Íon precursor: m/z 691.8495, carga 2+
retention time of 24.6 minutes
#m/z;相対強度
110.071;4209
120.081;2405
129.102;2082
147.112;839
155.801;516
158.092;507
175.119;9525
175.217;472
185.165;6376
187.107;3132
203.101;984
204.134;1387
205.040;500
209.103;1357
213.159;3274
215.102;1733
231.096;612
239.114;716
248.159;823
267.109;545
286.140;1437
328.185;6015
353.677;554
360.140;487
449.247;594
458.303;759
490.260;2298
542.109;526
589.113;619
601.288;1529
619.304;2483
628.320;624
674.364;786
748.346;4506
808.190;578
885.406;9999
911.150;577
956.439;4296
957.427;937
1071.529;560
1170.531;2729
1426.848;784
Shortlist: {"LVDVAHEETVDR": 0.99}
Modified residues: none | Calculated mass: 1381.6838 Da | Share of listed intensity explained: 80% | Cleavages seen: 8 of 11 | Source protein: Putative phosphoesterase BG04_3039 (BG04_3039, A0A0B6APP0) | Position in protein: 136-147 | Stretches of unproven order: L1-V2, T9-D11
Fragment ions: 110.07 immonium H | 158.09 y1-NH3 | 175.12 y1 | 185.17 a2 | 187.11 int VD-CO | 203.10 int ET-CO | 209.10 int AH | 213.16 b2 | 215.10 int VD | 231.10 int ET | 239.11 int HE-CO | 267.11 int HE | 286.14 int DVA | 328.19 b3 | 360.14 int EET | 490.26 y4 | 601.29 y5-H2O | 619.30 y5 | 748.35 y6 | 885.41 y7 | 956.44 y8 | 1170.53 y10

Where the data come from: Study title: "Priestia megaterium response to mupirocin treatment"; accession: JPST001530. Biological source: Priestia megaterium NBRC 15308 = ATCC 14581. Recorded for this sample: strain: NBRC 15308 (ATCC 14581). enzyme=trypsin. Data were collected on Q Exactive.